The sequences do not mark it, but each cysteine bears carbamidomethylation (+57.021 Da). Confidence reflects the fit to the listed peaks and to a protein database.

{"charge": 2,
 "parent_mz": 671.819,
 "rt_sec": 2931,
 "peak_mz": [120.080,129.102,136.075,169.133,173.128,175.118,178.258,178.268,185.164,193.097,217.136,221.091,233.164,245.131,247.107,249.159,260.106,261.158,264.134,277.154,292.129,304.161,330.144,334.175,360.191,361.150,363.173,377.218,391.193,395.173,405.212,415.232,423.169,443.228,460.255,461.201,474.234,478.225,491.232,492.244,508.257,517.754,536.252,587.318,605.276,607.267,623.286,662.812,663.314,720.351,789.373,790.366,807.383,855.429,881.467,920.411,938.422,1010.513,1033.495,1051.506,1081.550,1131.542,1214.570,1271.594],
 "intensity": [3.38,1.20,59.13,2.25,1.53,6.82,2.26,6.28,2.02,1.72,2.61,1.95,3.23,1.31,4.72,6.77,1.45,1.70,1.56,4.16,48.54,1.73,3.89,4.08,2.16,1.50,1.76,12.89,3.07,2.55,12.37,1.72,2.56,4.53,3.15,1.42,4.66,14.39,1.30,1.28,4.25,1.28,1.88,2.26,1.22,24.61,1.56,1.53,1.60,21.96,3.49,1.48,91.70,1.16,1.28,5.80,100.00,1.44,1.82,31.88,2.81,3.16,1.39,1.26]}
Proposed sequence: AGYLMSLESSER
Estimated probability: 0.99
Modifications: none | Calculated monoisotopic mass: 1341.6235 Da | Matched intensity: 86% | Cleavages seen: 11 of 11 | Source protein: Cytochrome b-c1 complex subunit 2, mitochondrial (UQCRC2, A0A096NHA5) | Protein positions: 380-391 | Neutral mass: 1341.623 Da
Peak assignments:
y8 938.42
y7 807.38
imm(Y) 136.08
b3 292.13
y9 1051.51
y5 607.27
y6 720.35
y4 478.23
a4 377.22
b4 405.21
y1 175.12
internal YL-CO 249.16
y8-H2O 920.41
a5 508.26
internal YL 277.15
internal GYL 334.18
y7-H2O 789.37
y3 391.19
internal LM-CO 217.14
internal GY 221.09
b5 536.25
y9-H2O 1033.50
y2 304.16
internal GY-CO 193.10
prec-H2O(2+) isotope 663.31
a3 264.13
b6 623.29
prec-H2O(2+) 662.81
y4-NH3 461.20
y10 1214.57
internal LM 245.13
y11 1271.59
b6-H2O 605.28

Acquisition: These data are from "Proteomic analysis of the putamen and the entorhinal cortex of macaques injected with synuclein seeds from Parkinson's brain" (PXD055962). The sample: organism: Papio (baboon). Digestion was done with trypsin. Fragment spectra were generated by HCD and measured on Orbitrap Fusion Lumos.